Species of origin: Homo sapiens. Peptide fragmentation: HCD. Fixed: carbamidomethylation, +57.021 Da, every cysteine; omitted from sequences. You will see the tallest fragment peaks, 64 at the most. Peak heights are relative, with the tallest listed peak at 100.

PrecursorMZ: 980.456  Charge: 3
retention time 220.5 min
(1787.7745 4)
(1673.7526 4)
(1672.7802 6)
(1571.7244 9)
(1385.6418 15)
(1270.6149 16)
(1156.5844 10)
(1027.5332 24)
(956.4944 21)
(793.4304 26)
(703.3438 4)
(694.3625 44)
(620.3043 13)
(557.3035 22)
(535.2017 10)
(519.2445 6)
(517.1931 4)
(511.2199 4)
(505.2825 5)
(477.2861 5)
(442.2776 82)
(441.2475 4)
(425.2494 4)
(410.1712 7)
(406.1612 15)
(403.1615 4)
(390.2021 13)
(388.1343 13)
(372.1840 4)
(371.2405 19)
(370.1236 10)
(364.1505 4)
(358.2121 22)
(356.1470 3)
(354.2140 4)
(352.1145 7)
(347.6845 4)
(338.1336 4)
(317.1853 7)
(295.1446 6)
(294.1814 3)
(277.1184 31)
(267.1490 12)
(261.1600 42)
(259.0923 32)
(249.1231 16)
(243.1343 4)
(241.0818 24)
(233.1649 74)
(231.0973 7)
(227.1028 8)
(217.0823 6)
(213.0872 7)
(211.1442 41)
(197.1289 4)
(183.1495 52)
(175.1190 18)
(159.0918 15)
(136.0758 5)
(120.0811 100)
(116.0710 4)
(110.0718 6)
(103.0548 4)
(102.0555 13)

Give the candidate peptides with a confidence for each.
1) IFEEEPIFFDTWDNEAYVHDAPVR: very strong

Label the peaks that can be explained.
102.0555 imm. E | 110.0718 imm. H | 120.0811 imm. F | 136.0758 imm. Y | 159.0918 imm. W | 175.1190 y1+ | 183.1495 int PI-CO | 197.1289 int PV | 211.1442 int PI | 217.0823 int DT | 227.1028 int EP | 231.0973 int EE-CO | 233.1649 a2+ | 241.0818 int EE-H2O | 249.1231 int FE-CO | 259.0923 int EE | 261.1600 b2+ | 267.1490 int FF-CO | 277.1184 int FE | 295.1446 int FF | 338.1336 int EEP-H2O | 347.6845 y6++ | 354.2140 y3-NH3+ | 356.1470 int EEP | 358.2121 int PIF | 364.1505 int FDT | 370.1236 int EEE-H2O | 371.2405 y3+ | 388.1343 int EEE | 390.2021 b3+ | 403.1615 int DTW | 406.1612 int FEE | 410.1712 int FFD | 425.2494 y4-NH3+ | 442.2776 y4+ | 505.2825 int PIFF | 511.2199 int FFDT | 519.2445 b4+ | 535.2017 int FEEE | 557.3035 y5+ | 620.3043 int PIFFD | 694.3625 y6+ | 793.4304 y7+ | 956.4944 y8+ | 1027.5332 y9+ | 1156.5844 y10+ | 1270.6149 y11+ | 1385.6418 y12+ | 1571.7244 y13+ | 1672.7802 y14+

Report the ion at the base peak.
Identity of m/z 120.0811: imm. F - the immonium ion of phenylalanine.